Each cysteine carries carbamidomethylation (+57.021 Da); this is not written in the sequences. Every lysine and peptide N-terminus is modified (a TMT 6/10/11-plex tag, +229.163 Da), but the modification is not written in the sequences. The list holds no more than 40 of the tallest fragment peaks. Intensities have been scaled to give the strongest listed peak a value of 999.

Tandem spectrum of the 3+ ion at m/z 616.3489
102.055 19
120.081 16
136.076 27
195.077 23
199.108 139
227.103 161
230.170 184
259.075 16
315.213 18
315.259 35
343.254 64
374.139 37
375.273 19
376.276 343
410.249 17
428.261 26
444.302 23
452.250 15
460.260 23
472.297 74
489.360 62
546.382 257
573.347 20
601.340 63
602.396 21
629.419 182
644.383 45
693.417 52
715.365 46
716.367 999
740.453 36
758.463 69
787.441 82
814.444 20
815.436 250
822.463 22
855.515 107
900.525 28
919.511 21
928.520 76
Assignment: LEEDVLPEM(ox)GIK (high, 99%)
Elemental formula: C76[13C]8H141N15[15N]2O26S | Share of listed intensity explained: 91% | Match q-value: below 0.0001 | Measured neutral mass: 1846.025 Da | Stretches of unproven order: none
Peak assignments: 102.055 = immonium E, 199.108 = internal-PE-CO, 227.103 = internal-PE, 230.170 = tag ion, 315.259 = a1, 343.254 = b1, 374.139 = internal-PEM(ox), 376.276 = y1, 428.261 = y6-CH4SO^2+, 444.302 = a2, 460.260 = y6^2+, 472.297 = b2, 489.360 = y2, 546.382 = y3, 573.347 = a3, 601.340 = b3, 629.419 = y4-CH4SO, 693.417 = y4, 716.367 = b4, 758.463 = y5-CH4SO, 787.441 = a5, 815.436 = b5, 822.463 = y5, 855.515 = y6-CH4SO, 900.525 = a6, 919.511 = y6, 928.520 = b6

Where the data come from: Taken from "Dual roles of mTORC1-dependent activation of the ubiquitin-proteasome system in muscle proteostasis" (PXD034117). This one is from Mus musculus. Conditions of this sample: material: skeletal muscle. The proteins were cleaved with trypsin. Instrument for these spectra: Q Exactive HF.